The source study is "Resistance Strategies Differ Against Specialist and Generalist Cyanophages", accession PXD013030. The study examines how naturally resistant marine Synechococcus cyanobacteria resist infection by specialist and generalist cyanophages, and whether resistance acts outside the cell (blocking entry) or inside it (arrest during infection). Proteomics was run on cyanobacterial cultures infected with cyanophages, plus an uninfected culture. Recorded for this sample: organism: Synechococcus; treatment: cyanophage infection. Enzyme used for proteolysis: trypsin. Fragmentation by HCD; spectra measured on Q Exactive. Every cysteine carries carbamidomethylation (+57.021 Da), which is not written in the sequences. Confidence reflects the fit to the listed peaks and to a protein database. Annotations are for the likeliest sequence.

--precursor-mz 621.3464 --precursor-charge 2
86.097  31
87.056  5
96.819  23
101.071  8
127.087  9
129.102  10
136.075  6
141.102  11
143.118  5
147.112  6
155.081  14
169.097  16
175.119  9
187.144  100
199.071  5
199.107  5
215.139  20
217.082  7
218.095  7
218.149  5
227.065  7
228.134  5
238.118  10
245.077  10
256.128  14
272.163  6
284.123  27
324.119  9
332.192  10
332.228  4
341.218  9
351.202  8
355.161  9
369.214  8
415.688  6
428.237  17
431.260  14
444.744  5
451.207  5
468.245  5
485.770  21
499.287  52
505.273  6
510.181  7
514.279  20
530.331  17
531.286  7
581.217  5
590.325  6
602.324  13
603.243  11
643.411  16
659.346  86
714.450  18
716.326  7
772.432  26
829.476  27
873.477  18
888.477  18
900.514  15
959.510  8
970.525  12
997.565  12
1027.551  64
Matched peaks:
  187.14 a2
  659.35 y6
  1027.55 y10
  86.10 imm L/I
  772.43 y7
  485.77 y9^2
  215.14 b2
  514.28 y10^2
  873.48 y8
  428.24 y8-18^2
  155.08 int. GP
  256.13 int. GPT
  602.32 y5
  970.53 y9
  238.12 int. GPT-18
  175.12 y1
  127.09 int. GP-28
  341.22 a4
  351.20 b4-18
  369.21 b4
  531.29 y4
  505.27 y10-18^2
  272.16 b3
  199.11 int. PT
  228.13 int. NI
  87.06 imm N
Match: TIGPTLGAENIR
Assignment confidence: near certain, 99%
Modifications: none; Molecular formula: C53H92N16O18; Theoretical neutral mass: 1240.6776 Da; Precursor error: +0.6 ppm; Intensity explained: 55%; Backbone bonds with an ion: 8 of 11; Measured neutral mass: 1240.678 Da; Order not shown by the fragments: T1-I2, E9-I11